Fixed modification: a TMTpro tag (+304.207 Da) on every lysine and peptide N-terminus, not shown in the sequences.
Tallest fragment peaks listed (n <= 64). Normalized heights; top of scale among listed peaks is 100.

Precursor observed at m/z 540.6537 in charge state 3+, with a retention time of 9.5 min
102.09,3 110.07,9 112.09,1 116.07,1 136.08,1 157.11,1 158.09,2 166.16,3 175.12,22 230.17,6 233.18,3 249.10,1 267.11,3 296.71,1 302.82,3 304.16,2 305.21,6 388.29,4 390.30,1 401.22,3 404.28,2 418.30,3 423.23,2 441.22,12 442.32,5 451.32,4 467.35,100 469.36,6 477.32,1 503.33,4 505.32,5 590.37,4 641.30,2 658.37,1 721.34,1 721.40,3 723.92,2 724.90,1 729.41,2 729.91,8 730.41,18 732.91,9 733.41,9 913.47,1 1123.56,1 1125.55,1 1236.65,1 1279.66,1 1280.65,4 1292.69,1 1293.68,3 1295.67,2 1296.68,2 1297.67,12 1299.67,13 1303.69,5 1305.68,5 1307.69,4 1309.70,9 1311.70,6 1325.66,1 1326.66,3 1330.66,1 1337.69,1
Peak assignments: 175.12 = y1, 441.22 = y3, 110.07 = imm. H, 305.21 = intact tag, 590.37 = b5^2+, 418.30 = b1, 158.09 = y1-NH3, 641.30 = y5, 304.16 = y2, 112.09 = imm. R-NH3, 157.11 = y1-H2O, 390.30 = a1
Proposed peptide: LEKAEHER, probability 99%
PTMs: only the fixed ones; Chemical formula: C58[13C]14H120N16[15N]4O21; Calculated monoisotopic mass: 1618.9288 Da; Precursor mass error: +6.5 ppm; Share of listed intensity explained: 18%; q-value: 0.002; Observed mass: 1618.939 Da; Order not shown by the fragments: E2-K3, A4-E5

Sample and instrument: The sample originates from Mus musculus. The sample: material: heart tissue; fraction: 31. The sample was digested using trypsin. Instrument and fragmentation method: Q Exactive HF, HCD.